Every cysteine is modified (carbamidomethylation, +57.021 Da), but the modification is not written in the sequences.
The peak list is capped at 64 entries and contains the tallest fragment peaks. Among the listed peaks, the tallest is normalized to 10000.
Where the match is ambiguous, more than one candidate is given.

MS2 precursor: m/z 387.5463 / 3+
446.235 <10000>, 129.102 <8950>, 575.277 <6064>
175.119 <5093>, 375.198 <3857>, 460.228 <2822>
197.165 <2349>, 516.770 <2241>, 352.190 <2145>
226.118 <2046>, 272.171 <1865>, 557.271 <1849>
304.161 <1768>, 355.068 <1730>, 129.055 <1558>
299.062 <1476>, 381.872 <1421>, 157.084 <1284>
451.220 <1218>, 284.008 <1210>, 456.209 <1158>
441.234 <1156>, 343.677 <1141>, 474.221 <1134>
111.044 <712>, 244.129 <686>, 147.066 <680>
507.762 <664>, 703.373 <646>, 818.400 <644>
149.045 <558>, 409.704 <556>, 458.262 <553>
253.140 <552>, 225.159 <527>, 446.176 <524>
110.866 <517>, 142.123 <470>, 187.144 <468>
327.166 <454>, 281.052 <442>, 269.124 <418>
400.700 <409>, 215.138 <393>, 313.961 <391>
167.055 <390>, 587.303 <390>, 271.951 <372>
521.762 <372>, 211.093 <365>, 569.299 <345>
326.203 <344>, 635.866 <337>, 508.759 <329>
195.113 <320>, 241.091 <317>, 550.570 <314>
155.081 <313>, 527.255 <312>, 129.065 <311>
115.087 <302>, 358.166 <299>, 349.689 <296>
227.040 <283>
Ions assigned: y4 (446.235), y5 (575.277), y1 (175.119), y3 (375.198), y8^2+ (460.228), y9^2+ (516.770), y6^2+ (352.190), y5-18 (557.271), y2 (304.161), parent-17^3+ (381.872), y8-18^2+ (451.220), b4-17 (441.234), y6-17^2+ (343.677), TDKE internal (474.221), DK internal (244.129), y9-18^2+ (507.762), y6 (703.373), y7 (818.400), y7^2+ (409.704), b4 (458.262), b2-17 (225.159), IT-28 internal (187.144), y7-18^2+ (400.700), IT internal (215.138), b3-17 (326.203), b6-17^2+ (349.689)
Best candidate: KITDKEAAER
Certainty: almost certain
Calculated mass: 1159.6197 Da | Intensity explained: 58% | Backbone bonds with an ion: 9 of 9 | Neutral mass: 1159.617 Da

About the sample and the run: The sample analysed here came from Homo sapiens. Precursors were fragmented using HCD.